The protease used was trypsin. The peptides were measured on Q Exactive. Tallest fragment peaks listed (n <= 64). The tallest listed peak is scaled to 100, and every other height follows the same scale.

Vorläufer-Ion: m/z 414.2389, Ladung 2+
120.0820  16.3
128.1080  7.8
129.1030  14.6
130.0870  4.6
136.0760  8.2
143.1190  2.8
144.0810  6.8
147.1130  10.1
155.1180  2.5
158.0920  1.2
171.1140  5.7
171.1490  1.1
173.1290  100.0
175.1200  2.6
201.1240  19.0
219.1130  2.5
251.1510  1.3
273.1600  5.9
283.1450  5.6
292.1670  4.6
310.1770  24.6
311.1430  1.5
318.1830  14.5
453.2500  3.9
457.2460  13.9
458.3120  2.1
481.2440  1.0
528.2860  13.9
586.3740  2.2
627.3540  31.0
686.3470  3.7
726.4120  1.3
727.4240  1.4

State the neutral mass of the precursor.
826.463 Da, obtained as 2 × (m/z − 1.00728).

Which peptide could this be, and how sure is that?
TVVAFYK
Probability correct: 0.99
Runners-up: none in contention

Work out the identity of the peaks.
120.08 -> F immonium; 129.10 -> y1-H2O; 130.09 -> y1-NH3; 136.08 -> Y immonium; 143.12 -> internal VA-CO; 147.11 -> y1; 171.11 -> internal VA; 173.13 -> a2; 201.12 -> b2; 219.11 -> internal AF; 292.17 -> y2-H2O; 310.18 -> y2; 318.18 -> internal VAF; 457.25 -> y3; 481.24 -> internal VAFY; 528.29 -> y4; 627.35 -> y5; 726.41 -> y6

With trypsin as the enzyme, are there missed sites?
Zero missed sites.

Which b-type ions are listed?
b2.

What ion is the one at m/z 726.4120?
The annotation at m/z 726.4120 is y6, which stands for the last 6 residues (VVAFYK), charge 1+.